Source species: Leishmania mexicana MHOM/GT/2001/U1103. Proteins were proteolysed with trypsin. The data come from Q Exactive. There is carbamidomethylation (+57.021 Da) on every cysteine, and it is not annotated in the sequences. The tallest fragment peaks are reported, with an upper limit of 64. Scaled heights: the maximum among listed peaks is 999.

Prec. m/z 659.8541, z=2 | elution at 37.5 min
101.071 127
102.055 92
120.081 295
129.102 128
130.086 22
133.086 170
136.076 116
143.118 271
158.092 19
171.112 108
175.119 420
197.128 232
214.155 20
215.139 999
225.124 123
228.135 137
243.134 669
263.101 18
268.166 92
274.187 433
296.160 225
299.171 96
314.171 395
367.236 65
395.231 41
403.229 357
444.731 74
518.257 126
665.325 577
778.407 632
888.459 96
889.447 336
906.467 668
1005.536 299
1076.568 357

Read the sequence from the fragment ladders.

Neutral mass 1317.694 Da (precursor m/z 659.8541, 2+).

y ladder (C-terminus first), start = water + proton (19.018):
y1 175.119: +156.101 = R
y2 274.187: +99.068 = V
y3 403.229: +129.042 = E
y4 518.257: +115.028 = D
y5 665.325: +147.068 = F
y6 778.407: +113.082 = L/I
y7 906.467: +128.060 = Q
y8 1005.536: +99.069 = V
y9 1076.568: +71.032 = A
The last y ion falls 242.13 short of MH+, which corresponds to a mass that would fit E + L/I, or K + N

Reading the b ions from the N-terminus, with a proton (1.007) as the start:
b2 243.134: +242.127 = a mass that would fit E + L/I, or K + N
b3 314.171: +71.037 = A

That gives {242.127}AVQLFDEVR; these steps do not settle the rest. L stands for leucine or isoleucine, which have the same mass.

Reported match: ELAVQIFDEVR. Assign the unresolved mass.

Gap 242.127 -> EL (242.127)
The peptide's calculated mass is 1317.693 Da.

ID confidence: 0.99
Ions assigned: {"215.139": "a2", "243.134": "b2", "906.467": "y7", "778.407": "y6", "665.325": "y5", "274.187": "y2", "175.119": "y1", "314.171": "b3", "403.229": "y3", "1076.568": "y9", "889.447": "y7-NH3", "1005.536": "y8", "120.081": "immonium F", "143.118": "int. AV-CO", "296.160": "b3-H2O", "228.135": "int. VQ", "101.071": "immonium Q", "518.257": "y4", "225.124": "b2-H2O", "171.112": "int. AV", "299.171": "int. AVQ", "888.459": "y7-H2O", "102.055": "a1", "444.731": "y7-H2O++", "395.231": "b4-H2O", "158.092": "y1-NH3", "263.101": "int. FD"}